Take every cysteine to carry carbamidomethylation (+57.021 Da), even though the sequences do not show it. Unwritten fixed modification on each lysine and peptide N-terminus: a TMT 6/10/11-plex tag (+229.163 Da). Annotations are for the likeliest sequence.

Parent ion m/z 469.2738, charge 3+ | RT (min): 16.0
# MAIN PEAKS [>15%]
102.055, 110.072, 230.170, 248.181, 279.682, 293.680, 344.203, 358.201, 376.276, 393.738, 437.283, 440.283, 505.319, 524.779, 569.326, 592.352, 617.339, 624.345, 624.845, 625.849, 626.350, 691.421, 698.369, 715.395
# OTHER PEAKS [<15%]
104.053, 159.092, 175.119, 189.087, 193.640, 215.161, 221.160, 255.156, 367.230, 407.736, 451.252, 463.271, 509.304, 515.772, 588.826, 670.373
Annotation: 376.276 [y1 +K], 505.319 [y2 +E], 592.352 [y3 +S], 691.421 [y4 +V], 193.640 [b1^2 +R], 293.680 [b3^2 +AE], 715.395 [b4 +E], 358.201 [b4^2], 407.736 [b5^2 +V], 451.252 [b6^2 +S], 515.772 [b7^2 +E], 440.283 [b2-17], 569.326 [b3-17], 698.369 [b4-17], 463.271 [prec-18^3], 102.055 [imm(E)], 230.170 [tag ion]
Likeliest peptide: RAEEVSEK, high, 99%
PTMs: only the fixed ones
Elemental formula: C54[13C]8H106N14[15N]2O20
Monoisotopic mass: 1404.7978 Da
Error: +1.2 ppm
Explained intensity: 55%
Backbone bonds with an ion: 6 of 7
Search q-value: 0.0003
Protein: Spectrin beta chain (SPTB, A0A669F657)
Protein positions: 1265-1272
Measured neutral mass: 1404.800 Da

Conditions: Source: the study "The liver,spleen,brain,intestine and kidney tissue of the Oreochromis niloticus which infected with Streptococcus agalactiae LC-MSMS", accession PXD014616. Organism of origin: Oreochromis niloticus niloticus. The protein sample was treated with trypsin for digestion. Which instrument and fragmentation? Q Exactive and HCD.